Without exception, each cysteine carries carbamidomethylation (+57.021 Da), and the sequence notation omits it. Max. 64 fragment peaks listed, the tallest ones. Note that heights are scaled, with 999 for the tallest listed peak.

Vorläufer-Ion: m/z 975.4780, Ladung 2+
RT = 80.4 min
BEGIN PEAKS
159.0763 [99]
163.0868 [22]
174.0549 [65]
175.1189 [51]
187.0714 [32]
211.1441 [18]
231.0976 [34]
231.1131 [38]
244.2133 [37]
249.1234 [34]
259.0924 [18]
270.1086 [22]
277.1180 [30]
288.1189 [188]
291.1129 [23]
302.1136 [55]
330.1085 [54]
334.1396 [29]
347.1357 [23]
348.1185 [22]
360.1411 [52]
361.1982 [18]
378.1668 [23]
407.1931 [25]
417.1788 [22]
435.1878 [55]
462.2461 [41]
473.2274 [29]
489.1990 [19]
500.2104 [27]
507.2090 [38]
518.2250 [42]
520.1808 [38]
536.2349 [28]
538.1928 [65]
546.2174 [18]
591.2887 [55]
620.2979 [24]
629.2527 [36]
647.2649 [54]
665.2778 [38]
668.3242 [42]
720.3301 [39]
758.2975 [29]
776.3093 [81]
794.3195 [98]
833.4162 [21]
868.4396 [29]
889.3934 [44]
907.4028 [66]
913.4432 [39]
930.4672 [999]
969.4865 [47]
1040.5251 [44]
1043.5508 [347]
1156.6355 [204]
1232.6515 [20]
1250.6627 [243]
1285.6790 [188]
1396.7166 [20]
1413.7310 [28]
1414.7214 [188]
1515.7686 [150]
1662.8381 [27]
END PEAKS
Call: TGEFTEEIIPIEETWR
Chance of being right: 0.50
Close rivals: TGEFTEEILPIEETWR [0.50]
The sequence fits with Ile and with Leu.
Neutral mass: 1948.941 Da
Explained peaks, taking the likeliest candidate: [(175.1189, "y(1)+"), (361.1982, "y(2)+"), (462.2461, "y(3)+"), (591.2887, "y(4)+"), (720.3301, "y(5)+"), (833.4162, "y(6)+"), (930.4672, "y(7)+"), (1043.5508, "y(8)+"), (1156.6355, "y(9)+"), (1285.6790, "y(10)+"), (1414.7214, "y(11)+"), (1515.7686, "y(12)+"), (1662.8381, "y(13)+"), (159.0763, "b(2)+"), (288.1189, "b(3)+"), (435.1878, "b(4)+"), (536.2349, "b(5)+"), (665.2778, "b(6)+"), (794.3195, "b(7)+"), (907.4028, "b(8)+"), (913.4432, "y(7)-NH3+"), (1396.7166, "y(11)-H2O+"), (270.1086, "b(3)-H2O+"), (417.1788, "b(4)-H2O+"), (518.2250, "b(5)-H2O+"), (647.2649, "b(6)-H2O+"), (776.3093, "b(7)-H2O+"), (889.3934, "b(8)-H2O+"), (407.1931, "a(4)+"), (187.0714, "int GE"), (211.1441, "int IP"), (231.0976, "int TE"), (231.1131, "int FT-H2O"), (249.1234, "int FT"), (259.0924, "int EE"), (277.1180, "int EF"), (334.1396, "int GEF"), (360.1411, "int TEE"), (378.1668, "int EFT"), (473.2274, "int TEEI"), (507.2090, "int EFTE"), (546.2174, "int EETW")]

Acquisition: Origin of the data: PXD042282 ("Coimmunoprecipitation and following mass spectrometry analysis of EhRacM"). The sample was sourced from Entamoeba histolytica HM-1:IMSS. Sample details: strain: HM-1:IMSS; material: trophozoites; genotype: empty vector (pEhEx-HA mock); treatment: DSP crosslinking; medium: BIS medium; extract: anti-HA co-immunoprecipitation eluate. The digestion used trypsin. MS/MS acquired on Orbitrap Fusion Lumos.